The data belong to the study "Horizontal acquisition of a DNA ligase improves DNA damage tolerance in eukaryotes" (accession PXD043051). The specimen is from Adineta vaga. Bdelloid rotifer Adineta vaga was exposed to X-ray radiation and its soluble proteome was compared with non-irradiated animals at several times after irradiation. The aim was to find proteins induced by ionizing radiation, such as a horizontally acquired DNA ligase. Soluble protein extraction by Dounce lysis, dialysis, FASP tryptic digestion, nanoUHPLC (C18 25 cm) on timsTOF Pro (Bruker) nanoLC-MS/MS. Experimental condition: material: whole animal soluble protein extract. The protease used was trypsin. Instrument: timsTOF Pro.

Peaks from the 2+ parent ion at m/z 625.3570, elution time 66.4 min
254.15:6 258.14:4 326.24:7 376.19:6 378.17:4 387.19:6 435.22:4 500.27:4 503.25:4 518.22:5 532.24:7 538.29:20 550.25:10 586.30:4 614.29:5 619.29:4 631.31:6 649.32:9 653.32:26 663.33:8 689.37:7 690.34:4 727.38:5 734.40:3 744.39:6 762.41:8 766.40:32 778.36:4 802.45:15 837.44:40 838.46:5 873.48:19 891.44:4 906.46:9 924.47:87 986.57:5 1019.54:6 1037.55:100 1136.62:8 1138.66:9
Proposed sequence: LVLSALDYVEK
Confidence: 99%
Elemental formula: C58H96N12O18
Monoisotopic mass: 1248.6966 Da
Error: +2.3 ppm
Intensity explained: 67%
Bonds covered: 7 of 10
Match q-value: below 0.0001
Neutral mass: 1248.699 Da
Residues whose order the peaks leave open: Y8-K11
Annotation:
258.14	y(2)-H2O
326.24	b(3)
378.17	internal-DYV
387.19	internal-SALD
538.29	y(4)
653.32	y(5)
766.40	y(6)
837.44	y(7)
906.46	y(8)-H2O
924.47	y(8)
1019.54	y(9)-H2O
1037.55	y(9)
1136.62	y(10)